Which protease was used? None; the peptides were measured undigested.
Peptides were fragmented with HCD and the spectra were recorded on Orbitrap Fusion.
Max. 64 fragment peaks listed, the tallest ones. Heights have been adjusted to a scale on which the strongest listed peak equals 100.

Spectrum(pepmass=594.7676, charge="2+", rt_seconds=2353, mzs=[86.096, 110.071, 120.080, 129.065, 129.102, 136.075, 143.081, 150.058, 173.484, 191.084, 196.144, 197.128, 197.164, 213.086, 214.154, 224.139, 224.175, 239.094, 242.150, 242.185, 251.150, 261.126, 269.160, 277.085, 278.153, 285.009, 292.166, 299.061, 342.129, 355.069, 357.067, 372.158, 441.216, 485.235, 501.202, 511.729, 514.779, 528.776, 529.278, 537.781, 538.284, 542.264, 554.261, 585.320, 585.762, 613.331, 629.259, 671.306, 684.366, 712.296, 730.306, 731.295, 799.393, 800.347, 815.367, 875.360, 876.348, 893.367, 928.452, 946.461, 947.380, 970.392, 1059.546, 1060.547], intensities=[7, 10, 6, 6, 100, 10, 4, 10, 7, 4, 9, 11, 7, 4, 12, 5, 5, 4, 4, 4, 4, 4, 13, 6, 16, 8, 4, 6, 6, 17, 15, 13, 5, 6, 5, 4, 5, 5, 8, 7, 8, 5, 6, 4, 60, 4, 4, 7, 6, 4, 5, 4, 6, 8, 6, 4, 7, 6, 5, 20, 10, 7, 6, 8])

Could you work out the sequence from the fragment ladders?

The precursor sits at m/z 594.7676 with charge 2+, so the neutral mass is 1187.521 Da.

Here is the y series, read from the C-terminus and starting from water plus a proton (19.018):
y1 150.058: +131.040 = M
y2 278.153: +128.095 = K
y3 441.216: +163.063 = Y
y4 542.264: +101.048 = T
y5 671.306: +129.042 = E
y6 800.347: +129.041 = E
y7 947.380: +147.033 = M(+15.99)
Last y ion to MH+: 241.15 = a mass that would fit L/I + Q

Partial sequence: [gap 241.15]M[+15.9949]EETYKM.

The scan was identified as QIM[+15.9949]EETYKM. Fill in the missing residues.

Gap 241.15 -> QI (241.143)
Total: 1187.520 Da calculated, 1187.521 Da from the precursor.

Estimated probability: 99%
Matched peaks: 150.058 (y1), 278.153 (y2), 441.216 (y3), 542.264 (y4), 671.306 (y5), 800.347 (y6), 947.380 (y7), 242.150 (b2), 261.126 (y2-NH3), 224.139 (b2-H2O), 372.158 (b3-NH3), 501.202 (b4-NH3), 629.259 (b5-H2O), 730.306 (b6-H2O), 731.295 (b6-NH3), 893.367 (b7-H2O), 511.729 (b8-NH3++), 214.154 (a2), 585.762 (prec-H2O++), 86.096 (immonium L/I), 136.075 (immonium Y)
Likely also present: KLFDAKSEHL [z=2] - 242.185 (b2), 269.160 (y2), 485.235 (y4), 613.331 (y5), 684.366 (y6), 799.393 (y7), 946.461 (y8), 1059.546 (y9)